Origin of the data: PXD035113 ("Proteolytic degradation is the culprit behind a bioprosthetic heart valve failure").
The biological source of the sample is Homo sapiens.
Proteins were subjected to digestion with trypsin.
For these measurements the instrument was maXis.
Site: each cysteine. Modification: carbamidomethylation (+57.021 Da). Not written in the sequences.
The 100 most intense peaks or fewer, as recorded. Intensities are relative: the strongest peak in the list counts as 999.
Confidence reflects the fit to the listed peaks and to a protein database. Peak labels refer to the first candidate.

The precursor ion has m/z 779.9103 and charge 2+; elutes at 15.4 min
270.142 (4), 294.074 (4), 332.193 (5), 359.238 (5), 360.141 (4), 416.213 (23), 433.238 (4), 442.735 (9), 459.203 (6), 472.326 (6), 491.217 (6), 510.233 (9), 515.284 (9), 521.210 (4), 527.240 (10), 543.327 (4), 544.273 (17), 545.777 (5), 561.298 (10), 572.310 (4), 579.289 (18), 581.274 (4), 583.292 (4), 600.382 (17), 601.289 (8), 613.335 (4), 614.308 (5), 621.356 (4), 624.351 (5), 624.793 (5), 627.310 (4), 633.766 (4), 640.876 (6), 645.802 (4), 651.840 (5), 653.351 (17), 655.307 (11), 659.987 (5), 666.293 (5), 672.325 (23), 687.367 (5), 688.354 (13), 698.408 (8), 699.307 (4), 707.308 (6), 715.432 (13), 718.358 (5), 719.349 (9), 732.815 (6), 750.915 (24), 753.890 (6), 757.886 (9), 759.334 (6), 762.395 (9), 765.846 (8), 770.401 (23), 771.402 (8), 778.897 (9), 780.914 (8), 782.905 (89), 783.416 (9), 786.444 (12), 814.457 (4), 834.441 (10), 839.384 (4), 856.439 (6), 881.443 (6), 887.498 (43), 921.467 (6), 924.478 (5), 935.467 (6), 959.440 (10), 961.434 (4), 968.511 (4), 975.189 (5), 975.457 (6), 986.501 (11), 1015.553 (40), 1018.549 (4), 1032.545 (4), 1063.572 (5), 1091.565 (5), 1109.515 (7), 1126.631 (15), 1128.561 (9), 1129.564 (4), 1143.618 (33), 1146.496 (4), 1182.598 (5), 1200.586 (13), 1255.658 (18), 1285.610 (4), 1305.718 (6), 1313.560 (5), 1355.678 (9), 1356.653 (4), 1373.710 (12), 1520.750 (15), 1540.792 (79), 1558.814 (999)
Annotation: y3 at 359.238; y4 at 472.326; y5 at 600.382; y7 at 786.444; y8 at 887.498; y9 at 1015.553; y10 at 1143.618; y10^2 at 572.310; y12 at 1373.710; y12^2 at 687.367; b4 at 416.213; b5 at 544.273; b6 at 672.325; b9 at 959.440; b11 at 1200.586; y12-18 at 1355.678; y12-17 at 1356.653; b3-17 at 270.142; b5-17 at 527.240; b6-17 at 655.307; precursor at 1558.814
Suggested sequence: GKTEQQTADQLLAR
Probability correct: 0.99
Formula: C64H111N21O24
Precursor mass error: -3.2 ppm
Cleavages seen: 8 of 13
Protein: Laminin subunit gamma-1 (LAMC1, P11047)
Observed mass: 1557.806 Da
Order not fixed by the main ion series: G1-K2, T3-E4, A8-D9, L12-R14